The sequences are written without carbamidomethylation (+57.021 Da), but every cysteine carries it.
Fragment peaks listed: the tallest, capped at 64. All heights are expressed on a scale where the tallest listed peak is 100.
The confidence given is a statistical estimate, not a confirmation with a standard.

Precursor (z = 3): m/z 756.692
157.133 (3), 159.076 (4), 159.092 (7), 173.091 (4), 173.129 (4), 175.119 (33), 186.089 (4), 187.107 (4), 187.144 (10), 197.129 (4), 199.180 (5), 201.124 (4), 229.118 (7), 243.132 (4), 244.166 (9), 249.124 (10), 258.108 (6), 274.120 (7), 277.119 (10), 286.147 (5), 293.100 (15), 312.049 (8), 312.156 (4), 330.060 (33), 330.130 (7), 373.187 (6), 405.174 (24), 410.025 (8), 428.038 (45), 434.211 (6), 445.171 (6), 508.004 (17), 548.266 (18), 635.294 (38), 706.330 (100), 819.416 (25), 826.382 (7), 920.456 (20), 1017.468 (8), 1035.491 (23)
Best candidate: FEQISWEEALDTIASNMQR
How sure: 0.99
Chemical formula: C98H150N26O34S
Monoisotopic mass: 2267.0528 Da
Explained intensity: 65%
Cleavages seen: 9 of 18
Residues whose order the peaks leave open: F1-E2, I4-L10, N16-Q18
What each peak is:
159.076 → int(AS)
159.092 → imm(W)
173.129 → int(IS-CO)
175.119 → y1
201.124 → int(IS)
229.118 → int(LD)
249.124 → a2
258.108 → int(EQ)
274.120 → int(SW)
277.119 → b2
286.147 → y2-NH3
330.130 → int(EEA)
405.174 → b3
445.171 → int(WEE)
548.266 → y4
635.294 → y5
706.330 → y6
819.416 → y7
920.456 → y8
1017.468 → y9-H2O
1035.491 → y9

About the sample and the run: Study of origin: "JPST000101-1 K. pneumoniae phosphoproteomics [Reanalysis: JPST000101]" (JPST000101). Biological source: Klebsiella pneumoniae. Proteolysis was carried out with trypsin. The spectra were recorded on TripleTOF 5600.